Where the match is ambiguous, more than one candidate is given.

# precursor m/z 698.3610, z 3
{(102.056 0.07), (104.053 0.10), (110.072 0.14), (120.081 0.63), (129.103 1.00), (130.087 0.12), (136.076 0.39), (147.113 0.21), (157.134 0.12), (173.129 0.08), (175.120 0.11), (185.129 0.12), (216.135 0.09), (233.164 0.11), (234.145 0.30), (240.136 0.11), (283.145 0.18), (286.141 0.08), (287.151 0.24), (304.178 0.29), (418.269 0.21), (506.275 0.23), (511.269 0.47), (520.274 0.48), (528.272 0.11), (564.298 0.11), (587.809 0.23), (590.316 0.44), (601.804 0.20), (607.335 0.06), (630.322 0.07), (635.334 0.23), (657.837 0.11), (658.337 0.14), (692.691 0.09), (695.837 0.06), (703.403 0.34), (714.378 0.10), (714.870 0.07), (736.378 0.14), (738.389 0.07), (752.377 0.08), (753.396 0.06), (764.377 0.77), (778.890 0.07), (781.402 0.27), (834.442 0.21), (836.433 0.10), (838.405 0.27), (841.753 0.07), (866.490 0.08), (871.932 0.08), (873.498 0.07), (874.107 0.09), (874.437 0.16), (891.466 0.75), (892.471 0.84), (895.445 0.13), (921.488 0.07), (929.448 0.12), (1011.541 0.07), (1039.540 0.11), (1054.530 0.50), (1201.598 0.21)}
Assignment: FRPYAEKFYGMLGDLASK, probability 0.99
Modifications: none
Molecular formula: C98H145N23O26S
Precursor error: +7.6 ppm
Matched intensity: 79%
Bonds covered: 13 of 17
From protein: ATP synthase gamma chain (atpG, Q72E03)
Location: 42-59
Taxon: Nitratidesulfovibrio vulgaris
Observed mass: 2092.061 Da
Residues the ladder does not order: F1-R2, P3-Y4, G13-D14, L15-A16
Ions assigned: E immonium = 102.056, M immonium = 104.053, F immonium = 120.081, y1-H2O+ = 129.103, y1-NH3+ = 130.087, Y immonium = 136.076, y1+ = 147.113, internal-LA-CO = 157.134, internal-LA = 185.129, y2-H2O+ = 216.135, y2+ = 234.145, internal-LGD = 286.141, b2-NH3+ = 287.151, b2+ = 304.178, y4+ = 418.269, b8-H2O++ = 511.269, b8++ = 520.274, b4+ = 564.298, y6+ = 590.316, b9++ = 601.804, a5+ = 607.335, b10++ = 630.322, b5+ = 635.334, prec-NH3+++ = 692.691, b11++ = 695.837, y7+ = 703.403, a6+ = 736.378, b12++ = 752.377, b6+ = 764.377, y8+ = 834.442, b14++ = 838.405, y9-NH3+ = 874.437, y9+ = 891.466, b7+ = 892.471, y16++ = 895.445, a8+ = 1011.541, b8+ = 1039.540, y10+ = 1054.530, y11+ = 1201.598

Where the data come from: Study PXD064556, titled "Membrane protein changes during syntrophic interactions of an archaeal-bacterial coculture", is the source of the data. The study's record names Nitratidesulfovibrio vulgaris str. Hildenborough and Methanococcus maripaludis S2. Sample conditions: material: whole cells; medium: CCMA medium, anaerobic, 37 °C; time: stationary phase. Proteolytic enzyme: trypsin. Note that the data were acquired on Orbitrap Exploris 480 with HCD fragmentation.